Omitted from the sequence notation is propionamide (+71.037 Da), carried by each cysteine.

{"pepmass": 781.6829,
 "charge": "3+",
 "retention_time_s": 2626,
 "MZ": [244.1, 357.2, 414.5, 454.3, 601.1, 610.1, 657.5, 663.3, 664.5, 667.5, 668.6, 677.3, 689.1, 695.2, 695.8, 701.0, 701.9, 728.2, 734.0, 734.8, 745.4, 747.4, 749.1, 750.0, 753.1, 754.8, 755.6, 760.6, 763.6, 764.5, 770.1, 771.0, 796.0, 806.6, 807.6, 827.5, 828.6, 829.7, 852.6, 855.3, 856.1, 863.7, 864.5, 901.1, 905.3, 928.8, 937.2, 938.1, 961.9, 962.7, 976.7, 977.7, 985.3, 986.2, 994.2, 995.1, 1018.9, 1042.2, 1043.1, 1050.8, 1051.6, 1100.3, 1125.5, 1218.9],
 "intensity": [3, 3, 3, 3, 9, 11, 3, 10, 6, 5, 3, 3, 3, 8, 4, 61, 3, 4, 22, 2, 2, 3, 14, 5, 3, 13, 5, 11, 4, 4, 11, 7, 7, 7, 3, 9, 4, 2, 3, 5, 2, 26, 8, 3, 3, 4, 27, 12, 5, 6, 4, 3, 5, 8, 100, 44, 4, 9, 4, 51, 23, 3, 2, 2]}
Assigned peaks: y17²⁺ 994.2, y18³⁺ 701.0, y18²⁺ 1050.8, y16²⁺ 937.2, y15²⁺ 863.7, y19³⁺ 734.0, y13²⁺ 749.1, y11²⁺ 610.1, y17³⁺ 663.3, y7 827.5, y14²⁺ 806.6, y12²⁺ 667.5, y7 isotope 828.6, b5-NH3 454.3, b3 244.1, b13²⁺ 677.3, y19²⁺ 1100.3, b4 357.2, b10 1125.5
Putative IDs:
1. SGVLNM(+15.99)NDYDGNGYYFNAGKK, 0.99
PTMs: oxidation on M6; Chemical formula: C102H147N27O35S; Error: -0.2 ppm; Cleavages seen: 11 of 20; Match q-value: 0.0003; Observed mass: 2342.027 Da

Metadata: The proteins had been digested by trypsin. The fragmentation method was CID, and the measurements were made on LTQ Orbitrap Velos. Expect fragment mass errors of up to 0.5 m/z.